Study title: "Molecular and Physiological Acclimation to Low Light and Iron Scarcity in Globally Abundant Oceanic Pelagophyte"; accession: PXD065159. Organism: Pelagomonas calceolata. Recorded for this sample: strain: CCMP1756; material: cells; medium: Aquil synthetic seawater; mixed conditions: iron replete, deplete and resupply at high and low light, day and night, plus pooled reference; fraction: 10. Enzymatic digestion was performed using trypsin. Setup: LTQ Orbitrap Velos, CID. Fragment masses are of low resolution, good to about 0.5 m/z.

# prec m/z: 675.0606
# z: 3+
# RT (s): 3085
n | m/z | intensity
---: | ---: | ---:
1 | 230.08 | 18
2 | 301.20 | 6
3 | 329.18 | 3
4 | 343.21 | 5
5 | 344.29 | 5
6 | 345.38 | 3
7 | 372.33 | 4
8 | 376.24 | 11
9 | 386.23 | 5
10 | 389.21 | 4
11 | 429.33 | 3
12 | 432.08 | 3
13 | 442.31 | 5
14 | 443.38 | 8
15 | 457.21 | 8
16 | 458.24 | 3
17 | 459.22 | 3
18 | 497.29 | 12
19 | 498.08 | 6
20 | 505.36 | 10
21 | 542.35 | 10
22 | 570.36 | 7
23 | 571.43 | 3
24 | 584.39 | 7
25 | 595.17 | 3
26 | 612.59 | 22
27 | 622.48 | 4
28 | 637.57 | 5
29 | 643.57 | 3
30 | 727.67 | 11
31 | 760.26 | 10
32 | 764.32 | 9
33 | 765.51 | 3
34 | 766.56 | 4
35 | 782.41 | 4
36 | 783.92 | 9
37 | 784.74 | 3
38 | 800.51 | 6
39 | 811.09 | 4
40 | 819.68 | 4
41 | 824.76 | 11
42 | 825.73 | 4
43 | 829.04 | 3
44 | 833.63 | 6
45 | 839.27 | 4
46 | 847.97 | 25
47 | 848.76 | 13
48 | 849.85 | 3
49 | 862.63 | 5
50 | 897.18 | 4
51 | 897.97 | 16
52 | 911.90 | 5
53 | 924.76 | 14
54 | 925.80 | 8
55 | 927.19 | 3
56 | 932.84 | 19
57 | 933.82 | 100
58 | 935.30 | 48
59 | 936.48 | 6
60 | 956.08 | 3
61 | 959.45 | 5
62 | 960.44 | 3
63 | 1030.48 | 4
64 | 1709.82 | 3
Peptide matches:
- [+229.1629]-VGALTETEMK[+229.1629]EK[+229.1629] - confident
Mods: a TMT 6/10/11-plex tag on the N-terminus, a TMT 6/10/11-plex tag on K10 and a TMT 6/10/11-plex tag on K12; Bond coverage: 9 of 11; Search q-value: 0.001; Organism: Pelagomonas calceolata
Labelled peaks: 301.20 is a1; 329.18 is b1; 376.24 is y1; 386.23 is b2; 429.33 is a3; 442.31 is b7-H2O++; 457.21 is b3; 458.24 is b3 M+1; 497.29 is y4++; 505.36 is y2; 542.35 is a4; 570.36 is b4; 571.43 is b4 M+1; 612.59 is y6++; 727.67 is y8++; 760.26 is b10++; 782.41 is b6-H2O; 783.92 is y9++; 800.51 is b6; 819.68 is y10++; 824.76 is b11++; 847.97 is y11++; 862.63 is y3; 1030.48 is b8